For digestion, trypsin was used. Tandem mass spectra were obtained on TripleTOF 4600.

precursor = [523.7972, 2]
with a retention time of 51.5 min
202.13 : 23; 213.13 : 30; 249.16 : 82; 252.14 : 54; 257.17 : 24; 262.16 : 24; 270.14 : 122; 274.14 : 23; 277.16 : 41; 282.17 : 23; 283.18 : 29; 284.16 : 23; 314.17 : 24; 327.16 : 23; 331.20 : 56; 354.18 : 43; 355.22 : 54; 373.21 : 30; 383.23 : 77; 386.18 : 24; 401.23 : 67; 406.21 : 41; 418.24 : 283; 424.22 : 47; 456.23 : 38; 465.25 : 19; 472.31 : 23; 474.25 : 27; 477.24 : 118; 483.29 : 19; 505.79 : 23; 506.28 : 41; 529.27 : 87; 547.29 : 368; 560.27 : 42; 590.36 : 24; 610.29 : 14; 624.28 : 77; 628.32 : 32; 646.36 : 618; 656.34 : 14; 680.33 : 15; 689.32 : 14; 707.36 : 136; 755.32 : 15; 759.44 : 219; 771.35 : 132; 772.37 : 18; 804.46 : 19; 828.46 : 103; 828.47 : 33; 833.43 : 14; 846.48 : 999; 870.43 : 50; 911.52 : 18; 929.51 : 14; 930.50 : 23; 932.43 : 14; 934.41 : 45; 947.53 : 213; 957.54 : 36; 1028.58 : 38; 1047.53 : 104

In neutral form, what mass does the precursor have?
Neutral mass: 1045.580 Da; formula: (m/z − 1.00728) × 2.

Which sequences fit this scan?
#1 VTSLVESGVR: 0.99

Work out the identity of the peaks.
b3-H2O 270.14, y5^2 274.14, y3 331.20, b4-H2O 383.23, b4 401.23, y4 418.24, y9-H2O^2 465.25, y9^2 474.25, y5-H2O 529.27, y5 547.29, y6 646.36, y7 759.44, y8-H2O 828.46, y8 846.48, y9-H2O 929.51, y9-NH3 930.50, y9 947.53
Likely interfering peptide: IYFM(ox)AGSSR [z=2] - b2 277.16, b3 424.22, y5 477.24, y6 624.28, y8 934.41